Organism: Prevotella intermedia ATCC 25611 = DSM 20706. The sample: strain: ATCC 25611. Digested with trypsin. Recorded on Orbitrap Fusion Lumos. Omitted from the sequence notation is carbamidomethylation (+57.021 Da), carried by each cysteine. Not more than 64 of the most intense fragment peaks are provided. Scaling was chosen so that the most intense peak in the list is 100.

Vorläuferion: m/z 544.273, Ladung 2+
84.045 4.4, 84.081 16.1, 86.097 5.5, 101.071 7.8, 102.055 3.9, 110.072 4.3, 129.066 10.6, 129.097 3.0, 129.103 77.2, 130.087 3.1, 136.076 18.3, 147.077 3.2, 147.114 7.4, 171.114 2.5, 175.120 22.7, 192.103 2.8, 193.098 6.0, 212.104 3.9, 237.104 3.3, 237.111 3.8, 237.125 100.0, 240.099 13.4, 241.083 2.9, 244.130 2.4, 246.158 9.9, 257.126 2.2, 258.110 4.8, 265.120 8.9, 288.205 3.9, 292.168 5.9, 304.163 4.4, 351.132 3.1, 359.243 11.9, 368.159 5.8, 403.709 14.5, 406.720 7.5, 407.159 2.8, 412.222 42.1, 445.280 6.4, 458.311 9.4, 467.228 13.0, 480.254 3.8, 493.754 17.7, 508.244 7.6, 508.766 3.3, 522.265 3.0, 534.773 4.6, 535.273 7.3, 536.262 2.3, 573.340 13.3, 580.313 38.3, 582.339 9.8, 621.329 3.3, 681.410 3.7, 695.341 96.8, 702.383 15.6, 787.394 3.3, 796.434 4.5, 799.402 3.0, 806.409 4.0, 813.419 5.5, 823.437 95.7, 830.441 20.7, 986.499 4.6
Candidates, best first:
* TYKDLYER [0.99]
Modified residues: none | Formula: C49H74N12O16 | Share of listed intensity explained: 63% | Backbone bonds with an ion: 7 of 7 | Residues the ladder does not order: none
Labelled peaks: imm(E-H2O) = 84.045, imm(K-NH3) = 84.081, imm(L/I) = 86.097, imm(E) = 102.055, imm(Y) = 136.076, y1 = 175.120, a2 = 237.125, KD internal = 244.130, b2 = 265.120, YK internal = 292.168, y2 = 304.163, y6-NH3++ = 403.709, y6++ = 412.222, y3 = 467.228, y7++ = 493.754, b4 = 508.244, p-H2O++ = 535.273, y4 = 580.313, b5 = 621.329, y5 = 695.341, y6-NH3 = 806.409, y6 = 823.437, y7 = 986.499
Another precursor seems to contribute: EQQEDVIAR [z=2] - y2 = 246.158, b2 = 258.110, y3 = 359.243, y4 = 458.311, y5 = 573.340, y6 = 702.383, y7 = 830.441